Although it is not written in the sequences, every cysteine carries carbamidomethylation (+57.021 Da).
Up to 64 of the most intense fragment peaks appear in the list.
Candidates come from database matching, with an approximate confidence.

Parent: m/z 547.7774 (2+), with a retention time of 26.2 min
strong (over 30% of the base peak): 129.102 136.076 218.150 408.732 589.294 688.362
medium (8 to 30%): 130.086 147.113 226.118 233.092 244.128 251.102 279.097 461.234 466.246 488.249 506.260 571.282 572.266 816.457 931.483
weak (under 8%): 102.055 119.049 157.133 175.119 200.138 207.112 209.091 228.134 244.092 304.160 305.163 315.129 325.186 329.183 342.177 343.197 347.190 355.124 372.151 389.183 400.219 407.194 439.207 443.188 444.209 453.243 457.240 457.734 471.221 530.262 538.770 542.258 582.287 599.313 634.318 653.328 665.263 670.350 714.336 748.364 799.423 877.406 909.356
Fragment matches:
147.11  y1 +K
218.15  y2 +A
347.19  y3 +E
461.23  y4 +N
589.29  y5 +Q
688.36  y6 +V
816.46  y7 +K
408.73  y7(2+)
931.48  y8 +D
466.25  y8(2+)
279.10  b2 +YD
407.19  b3 +K
506.26  b4 +V
634.32  b5 +Q
748.36  b6 +N
877.41  b7 +E
439.21  b7(2+)
129.10  y1-H2O
130.09  y1-NH3
200.14  y2-H2O
329.18  y3-H2O
444.21  y4-NH3
571.28  y5-H2O
572.27  y5-NH3
670.35  y6-H2O
799.42  y7-NH3
400.22  y7-NH3(2+)
457.24  y8-H2O(2+)
457.73  y8-NH3(2+)
389.18  b3-H2O
488.25  b4-H2O
251.10  a2
538.77  precursor-H2O(2+)
228.13  int. VQ
244.09  int. NE
244.13  int. DK
315.13  int. NEA
342.18  int. VQN
343.20  int. DKV
372.15  int. QNE
443.19  int. QNEA
471.22  int. VQNE
102.06  imm(E)
136.08  imm(Y)
Putative IDs:
#1 YDKVQNEAK (confidence 0.99)
Modifications: none
Formula: C47H75N13O17
Calculated monoisotopic mass: 1093.5404 Da
Precursor error: -0.1 ppm
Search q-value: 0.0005
Neutral mass: 1093.540 Da
Specificity: one end was not made by the enzyme

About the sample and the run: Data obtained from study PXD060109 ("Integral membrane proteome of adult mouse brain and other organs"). Sampled organism(s): Mus musculus. Sample conditions: genotype: wild type; material: intestine; extract: integral membrane fraction (carbonate-extracted); time: adult. Digestion of the proteins employed trypsin.